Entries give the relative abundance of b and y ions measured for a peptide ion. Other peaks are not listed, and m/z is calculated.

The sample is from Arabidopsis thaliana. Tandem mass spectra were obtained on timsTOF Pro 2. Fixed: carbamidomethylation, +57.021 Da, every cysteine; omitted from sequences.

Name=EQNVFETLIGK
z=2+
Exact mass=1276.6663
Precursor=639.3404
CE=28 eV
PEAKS
317.22	0.51 y3
471.22	0.48 b4
531.35	0.36 y5
660.39	0.12 y6
807.46	1.00 y7
848.38	0.27 b7
906.53	0.33 y8
961.46	0.14 b8
1020.57	0.30 y9

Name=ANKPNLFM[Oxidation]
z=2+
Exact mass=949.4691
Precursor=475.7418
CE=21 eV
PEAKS
313.12	0.33 y2
426.21	0.34 y3
525.28	0.48 b5
637.30	1.00 y5
638.36	0.64 b6
765.40	0.90 y6
785.43	0.64 b7
879.44	0.48 y7

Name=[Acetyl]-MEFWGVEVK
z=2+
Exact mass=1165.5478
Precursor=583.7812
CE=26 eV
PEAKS
375.22	0.82 y3
450.17	0.57 b3
531.31	0.41 y5
636.25	0.31 b4
717.39	1.00 y6
864.46	0.75 y7
993.50	0.57 y8

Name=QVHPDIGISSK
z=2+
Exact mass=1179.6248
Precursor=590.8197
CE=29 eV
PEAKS
321.18	0.53 y3
365.19	1.00 b3
604.37	0.50 y6
747.38	0.67 b7
816.45	0.65 y8
953.51	0.74 y9
1034.53	0.61 b10

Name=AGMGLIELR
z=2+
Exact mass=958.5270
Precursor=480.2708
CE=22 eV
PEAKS
417.25	0.39 y3
530.33	1.00 y4
643.41	0.23 y5
700.44	0.52 y6
831.48	0.73 y7
888.50	0.31 y8

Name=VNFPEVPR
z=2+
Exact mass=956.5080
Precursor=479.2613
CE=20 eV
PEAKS
214.12	0.80 b2
361.19	0.85 b3
500.28	0.57 y4
597.34	0.94 y5
744.40	1.00 y6
858.45	0.55 y7

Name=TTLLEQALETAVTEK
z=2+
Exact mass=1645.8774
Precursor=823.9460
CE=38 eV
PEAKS
377.20	0.51 y3
476.27	0.69 y4
648.36	1.00 y6
757.41	0.51 b7
777.40	0.95 y7
870.49	0.36 b8
890.48	0.39 y8
961.52	0.61 y9
1089.58	0.41 y10
1218.62	0.69 y11

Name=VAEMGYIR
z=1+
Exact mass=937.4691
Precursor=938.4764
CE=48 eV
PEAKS
451.27	1.00 y3
488.22	0.81 b5
508.29	0.46 y4
639.33	0.31 y5
651.28	0.19 b6
764.36	0.42 b7
839.41	0.30 y7

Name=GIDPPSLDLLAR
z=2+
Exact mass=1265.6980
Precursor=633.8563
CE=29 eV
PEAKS
472.32	0.33 y4
587.35	1.00 y5
787.47	0.58 y7
884.52	0.34 y8
981.57	0.21 y9